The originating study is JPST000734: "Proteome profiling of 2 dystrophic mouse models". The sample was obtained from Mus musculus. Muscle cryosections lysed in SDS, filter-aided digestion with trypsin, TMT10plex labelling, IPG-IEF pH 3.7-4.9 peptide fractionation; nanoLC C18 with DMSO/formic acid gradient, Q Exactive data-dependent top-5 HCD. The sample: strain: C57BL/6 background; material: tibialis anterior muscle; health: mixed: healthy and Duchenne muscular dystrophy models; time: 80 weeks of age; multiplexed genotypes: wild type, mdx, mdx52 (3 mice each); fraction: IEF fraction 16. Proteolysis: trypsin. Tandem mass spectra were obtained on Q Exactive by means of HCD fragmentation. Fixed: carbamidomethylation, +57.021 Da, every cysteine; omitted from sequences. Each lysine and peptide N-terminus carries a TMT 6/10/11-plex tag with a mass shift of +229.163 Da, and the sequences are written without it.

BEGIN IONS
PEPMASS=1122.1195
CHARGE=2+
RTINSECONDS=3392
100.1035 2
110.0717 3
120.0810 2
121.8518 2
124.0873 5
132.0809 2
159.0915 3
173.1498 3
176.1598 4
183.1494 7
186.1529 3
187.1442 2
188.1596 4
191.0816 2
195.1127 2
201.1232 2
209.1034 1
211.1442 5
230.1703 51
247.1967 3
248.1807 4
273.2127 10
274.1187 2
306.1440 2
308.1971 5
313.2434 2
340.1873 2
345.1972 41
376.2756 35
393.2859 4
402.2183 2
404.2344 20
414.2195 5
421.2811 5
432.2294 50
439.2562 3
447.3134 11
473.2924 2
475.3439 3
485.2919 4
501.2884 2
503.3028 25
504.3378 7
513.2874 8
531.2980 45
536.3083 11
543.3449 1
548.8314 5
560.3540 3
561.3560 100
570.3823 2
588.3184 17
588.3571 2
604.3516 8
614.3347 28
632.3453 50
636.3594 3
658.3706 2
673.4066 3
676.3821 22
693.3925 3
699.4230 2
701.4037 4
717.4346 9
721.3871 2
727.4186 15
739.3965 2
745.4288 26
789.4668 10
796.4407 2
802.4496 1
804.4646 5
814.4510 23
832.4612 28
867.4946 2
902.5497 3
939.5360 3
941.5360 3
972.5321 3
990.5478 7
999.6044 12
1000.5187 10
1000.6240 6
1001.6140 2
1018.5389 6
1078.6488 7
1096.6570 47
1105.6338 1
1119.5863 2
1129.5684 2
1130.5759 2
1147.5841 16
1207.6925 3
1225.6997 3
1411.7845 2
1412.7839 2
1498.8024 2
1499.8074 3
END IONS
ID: DSVTLSWEPPLIDGGAK [very high]
PTMs: only the fixed ones | Elemental formula: C96[13C]8H165N21[15N]2O31 | Mass error: -0.3 ppm | Matched intensity: 84% | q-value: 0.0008 | Source protein: Titin (Ttn, A2ASS6) | Species: Mus musculus | Precursor neutral mass: 2242.224 Da
Fragment assignments:
y1 376.2756
y2 447.3134
y3 504.3378
y4 561.3560
y5 676.3821
y6 789.4668
y7 902.5497
y8 999.6044
y9 1096.6570
y9^2 548.8314
y10 1225.6997
y11 1411.7845
y12 1498.8024
b1 345.1972
b2 432.2294
b3 531.2980
b4 632.3453
b5 745.4288
b6 832.4612
b7 1018.5389
b8 1147.5841
y4-H2O 543.3449
y5-H2O 658.3706
y9-H2O 1078.6488
y10-H2O 1207.6925
y10-H2O^2 604.3516
b2-H2O 414.2195
b3-H2O 513.2874
b4-H2O 614.3347
b5-H2O 727.4186
b6-H2O 814.4510
b8-H2O 1129.5684
a2 404.2344
a3 503.3028
a5 717.4346
a6 804.4646
a7 990.5478
a8 1119.5863
internal PL-CO 183.1494
internal PP 195.1127
internal VT 201.1232
internal PL 211.1442
internal SW 274.1187
internal PPL 308.1971
internal PPLI 421.2811
internal PLID 439.2562
internal PPLID 536.3083
W immonium 159.0915
whole tag 230.1703
b8-H2O isotope 1130.5759
y11 isotope 1412.7839
y12 isotope 1499.8074